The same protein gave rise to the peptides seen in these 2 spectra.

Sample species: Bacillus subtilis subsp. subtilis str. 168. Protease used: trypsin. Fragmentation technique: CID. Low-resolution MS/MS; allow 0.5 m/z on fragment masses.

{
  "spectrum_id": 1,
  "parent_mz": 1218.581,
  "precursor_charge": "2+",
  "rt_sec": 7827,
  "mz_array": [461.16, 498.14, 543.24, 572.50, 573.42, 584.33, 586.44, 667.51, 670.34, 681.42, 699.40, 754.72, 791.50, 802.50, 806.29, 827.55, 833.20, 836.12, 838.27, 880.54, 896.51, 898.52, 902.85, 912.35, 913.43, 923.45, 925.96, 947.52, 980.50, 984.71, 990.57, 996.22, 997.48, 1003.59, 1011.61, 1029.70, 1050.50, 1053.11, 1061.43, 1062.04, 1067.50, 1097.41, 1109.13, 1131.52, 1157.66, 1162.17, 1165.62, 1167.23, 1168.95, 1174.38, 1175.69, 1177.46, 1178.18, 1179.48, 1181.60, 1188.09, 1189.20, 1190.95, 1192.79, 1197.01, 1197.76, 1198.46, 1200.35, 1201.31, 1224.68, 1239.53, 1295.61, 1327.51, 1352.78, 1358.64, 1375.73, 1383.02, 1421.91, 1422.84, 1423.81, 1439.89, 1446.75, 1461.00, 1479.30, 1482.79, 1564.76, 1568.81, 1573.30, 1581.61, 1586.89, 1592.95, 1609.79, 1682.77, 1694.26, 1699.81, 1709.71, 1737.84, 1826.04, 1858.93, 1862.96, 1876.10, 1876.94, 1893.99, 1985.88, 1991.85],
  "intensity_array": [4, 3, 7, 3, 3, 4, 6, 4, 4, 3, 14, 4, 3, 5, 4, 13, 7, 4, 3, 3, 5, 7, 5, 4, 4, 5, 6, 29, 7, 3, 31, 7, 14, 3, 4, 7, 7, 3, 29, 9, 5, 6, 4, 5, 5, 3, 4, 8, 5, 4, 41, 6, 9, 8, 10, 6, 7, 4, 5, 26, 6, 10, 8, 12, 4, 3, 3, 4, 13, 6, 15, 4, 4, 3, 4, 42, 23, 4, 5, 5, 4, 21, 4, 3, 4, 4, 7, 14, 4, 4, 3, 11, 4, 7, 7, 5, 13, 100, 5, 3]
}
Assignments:
ion	m/z
b4+	543.24
y4+	586.44
y5-H2O+	681.42
y5+	699.40
y6+	827.55
y15++	947.52
b8-NH3+	980.50
y7+	990.57
b8+	997.48
b9-NH3+	1067.50
y9+	1224.68
y10+	1352.78
b11-NH3+	1358.64
b11+	1375.73
y11+	1439.89
b12+	1446.75
y12+	1568.81
b13+	1609.79
y13+	1682.77
b14+	1737.84
y15-NH3+	1876.94
y15+	1893.99
Sequence: [+57.0215]-WALDPNNESQYAYQLYYIK
ID confidence: 85%
Competing matches: none in contention

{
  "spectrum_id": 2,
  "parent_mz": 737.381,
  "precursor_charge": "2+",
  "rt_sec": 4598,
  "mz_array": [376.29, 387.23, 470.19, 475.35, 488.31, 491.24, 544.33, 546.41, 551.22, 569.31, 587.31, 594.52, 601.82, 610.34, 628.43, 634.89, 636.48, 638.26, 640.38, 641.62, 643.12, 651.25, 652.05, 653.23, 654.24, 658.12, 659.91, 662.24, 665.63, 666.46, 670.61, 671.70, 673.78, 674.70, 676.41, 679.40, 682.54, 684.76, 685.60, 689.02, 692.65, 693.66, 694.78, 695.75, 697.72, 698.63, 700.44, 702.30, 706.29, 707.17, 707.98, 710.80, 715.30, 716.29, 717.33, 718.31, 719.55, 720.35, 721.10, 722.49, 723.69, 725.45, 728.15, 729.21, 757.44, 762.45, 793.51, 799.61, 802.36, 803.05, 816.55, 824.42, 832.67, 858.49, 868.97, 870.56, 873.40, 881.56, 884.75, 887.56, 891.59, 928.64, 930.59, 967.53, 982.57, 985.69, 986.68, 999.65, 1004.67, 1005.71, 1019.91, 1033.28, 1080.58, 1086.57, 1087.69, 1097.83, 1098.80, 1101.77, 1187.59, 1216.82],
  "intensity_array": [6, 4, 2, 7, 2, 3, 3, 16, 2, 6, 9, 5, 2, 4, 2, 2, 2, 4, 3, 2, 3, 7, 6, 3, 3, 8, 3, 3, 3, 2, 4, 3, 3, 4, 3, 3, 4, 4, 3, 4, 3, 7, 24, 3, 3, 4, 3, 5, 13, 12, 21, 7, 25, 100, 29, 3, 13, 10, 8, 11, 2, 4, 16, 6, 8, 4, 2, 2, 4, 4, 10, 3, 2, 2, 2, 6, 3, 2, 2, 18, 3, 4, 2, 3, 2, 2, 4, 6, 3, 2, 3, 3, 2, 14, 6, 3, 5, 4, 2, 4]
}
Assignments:
ion	m/z
y3+	376.29
b5-H2O+	470.19
y4+	475.35
b5+	488.31
y5+	546.41
b6-H2O+	569.31
b6+	587.31
b7-H2O+	640.38
b8+	757.44
y7+	816.55
y8-NH3+	870.56
y8+	887.56
b10-NH3+	982.57
y9+	986.68
b10+	999.65
Sequence: GSLDDVAVK[+43.0058]AVNDK
ID confidence: 90%
Competing matches: none in contention

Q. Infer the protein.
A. Oligopeptide-binding protein OppA (oppA, P24141).

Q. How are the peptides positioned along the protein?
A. WALDPNNESQYAYQLYYIK (127-145), GSLDDVAVKAVNDK (155-168).

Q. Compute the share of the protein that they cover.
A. That is 33 of 545 residues, so 6%.